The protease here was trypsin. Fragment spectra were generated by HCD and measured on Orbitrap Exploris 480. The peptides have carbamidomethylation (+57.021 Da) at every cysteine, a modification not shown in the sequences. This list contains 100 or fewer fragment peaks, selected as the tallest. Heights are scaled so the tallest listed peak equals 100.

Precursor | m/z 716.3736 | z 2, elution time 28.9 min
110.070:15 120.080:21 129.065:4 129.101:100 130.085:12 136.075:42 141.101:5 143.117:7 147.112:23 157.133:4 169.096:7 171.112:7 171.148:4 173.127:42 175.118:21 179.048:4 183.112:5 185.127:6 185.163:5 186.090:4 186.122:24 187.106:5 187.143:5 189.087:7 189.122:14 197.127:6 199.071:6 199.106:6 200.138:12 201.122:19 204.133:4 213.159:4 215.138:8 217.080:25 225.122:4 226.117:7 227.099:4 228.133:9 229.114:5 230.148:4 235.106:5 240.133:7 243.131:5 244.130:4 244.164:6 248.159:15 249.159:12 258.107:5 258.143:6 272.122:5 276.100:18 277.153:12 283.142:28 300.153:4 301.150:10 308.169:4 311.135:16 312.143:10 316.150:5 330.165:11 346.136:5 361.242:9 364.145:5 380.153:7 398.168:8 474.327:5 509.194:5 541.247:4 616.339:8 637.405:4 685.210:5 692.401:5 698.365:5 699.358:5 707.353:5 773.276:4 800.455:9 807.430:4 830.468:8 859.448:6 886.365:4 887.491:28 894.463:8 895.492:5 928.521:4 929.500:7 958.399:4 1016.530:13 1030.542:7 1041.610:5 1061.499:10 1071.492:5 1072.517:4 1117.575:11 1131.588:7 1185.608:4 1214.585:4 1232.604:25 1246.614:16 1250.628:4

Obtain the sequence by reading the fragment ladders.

The precursor, m/z 716.3736 with charge state 2+, has neutral mass 1430.733 Da.

y ions in order from the C-terminus, measured from water plus a proton (19.018):
y1 147.112: +128.094 = K
y2 248.159: +101.047 = T
y3 361.242: +113.083 = L/I
y4 474.327: +113.085 = L/I
y6 800.455: +326.128 = a gap consistent with Y + Y
y7 929.500: +129.045 = E
y8 1030.542: +101.042 = T
y9 1131.588: +101.046 = T
y10 1246.614: +115.026 = D
From: last y ion; to: whole peptide (MH+); difference: 185.13 = a gap that fits G + K (order open)

Series: b; read from: N-terminus; start: a proton (1.007):
b2 186.122: +185.115 = a gap that fits G + K (order open)
b3 301.150: +115.028 = D
b ion 958.399: +657.249 = residues not identified by this step
b ion 1071.492: +113.093 = L/I
Last b ion to whole peptide (MH+, less water): 342.24 = residues not identified by this step

Combined: [gap 185.115]DTTE[gap 326.128]LLTK. These steps give only the mass of each gap. L is written for L/I.

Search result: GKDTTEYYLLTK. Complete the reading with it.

The gap of 185.115 is GK, calculated 185.116.
The gap of 326.128 is YY, calculated 326.127.
Peptide mass: 1430.729 Da (calculated).

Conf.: high
Interpreted peaks: {"y1-H2O": 129.101, "y1-NH3": 130.085, "imm Y": 136.075, "y1": 147.112, "b2-NH3": 169.096, "b2": 186.122, "y2-H2O": 230.148, "y2": 248.159, "b3-H2O": 283.142, "b3": 301.150, "y3": 361.242, "y4": 474.327, "y6": 800.455, "y7": 929.500, "b8": 958.399, "y8": 1030.542, "b9": 1071.492, "y9": 1131.588, "y10": 1246.614}